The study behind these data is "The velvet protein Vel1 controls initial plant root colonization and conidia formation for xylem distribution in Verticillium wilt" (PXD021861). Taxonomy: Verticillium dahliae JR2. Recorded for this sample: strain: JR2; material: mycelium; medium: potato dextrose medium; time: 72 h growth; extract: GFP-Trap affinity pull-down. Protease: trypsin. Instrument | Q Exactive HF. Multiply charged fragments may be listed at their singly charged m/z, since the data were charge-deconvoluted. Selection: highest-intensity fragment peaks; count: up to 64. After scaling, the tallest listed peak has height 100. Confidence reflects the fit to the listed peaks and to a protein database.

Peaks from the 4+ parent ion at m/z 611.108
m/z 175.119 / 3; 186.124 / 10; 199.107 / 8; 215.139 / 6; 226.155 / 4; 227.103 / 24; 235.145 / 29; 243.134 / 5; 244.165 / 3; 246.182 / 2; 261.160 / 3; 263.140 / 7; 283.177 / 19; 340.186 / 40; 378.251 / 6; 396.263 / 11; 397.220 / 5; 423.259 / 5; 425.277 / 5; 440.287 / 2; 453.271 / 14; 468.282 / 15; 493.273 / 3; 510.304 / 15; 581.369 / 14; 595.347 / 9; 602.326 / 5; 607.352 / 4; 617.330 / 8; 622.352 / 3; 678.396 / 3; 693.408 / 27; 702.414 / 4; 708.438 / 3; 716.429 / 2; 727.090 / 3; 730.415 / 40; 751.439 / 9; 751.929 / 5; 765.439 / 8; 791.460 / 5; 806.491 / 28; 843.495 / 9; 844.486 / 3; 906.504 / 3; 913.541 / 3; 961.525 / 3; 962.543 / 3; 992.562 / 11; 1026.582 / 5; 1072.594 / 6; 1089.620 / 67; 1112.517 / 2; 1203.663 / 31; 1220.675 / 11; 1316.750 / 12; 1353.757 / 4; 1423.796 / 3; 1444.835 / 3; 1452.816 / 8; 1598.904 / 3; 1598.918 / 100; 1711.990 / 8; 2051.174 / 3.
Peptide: YVKPELLPGKINPWIGRFSVK, very strong, 99%
Molecular formula: C118H185N29O27 | Theoretical neutral mass: 2440.3995 Da | Organism: Verticillium dahliae | Stretches of unproven order: Y1-V2, P4-E5, G16-S19, V20-K21
Peak identities: 246.18 y2, 693.41 y6, 806.49 y7, 992.56 y8, 1089.62 y9, 1203.66 y10, 602.33 y10^2, 1316.75 y11, 1444.84 y12, 751.44 y13^2, 1598.92 y14, 1711.99 y15, 2051.17 y18, 727.09 y19^3, 263.14 b2, 617.33 b5, 730.42 b6, 843.50 b7, 1072.59 y9-17, 791.46 y14-17^2, 716.43 b13-18^2, 235.15 a2, 702.41 a6, 186.12 int(GK), 199.11 int(PE-28), 215.14 int(EL-28), 226.16 int(KP), 227.10 int(PE), 243.13 int(EL), 283.18 int(PGK), 340.19 int(PEL), 396.26 int(LPGK), 453.27 int(PELL), 468.28 int(KPEL), 510.30 int(PGKIN)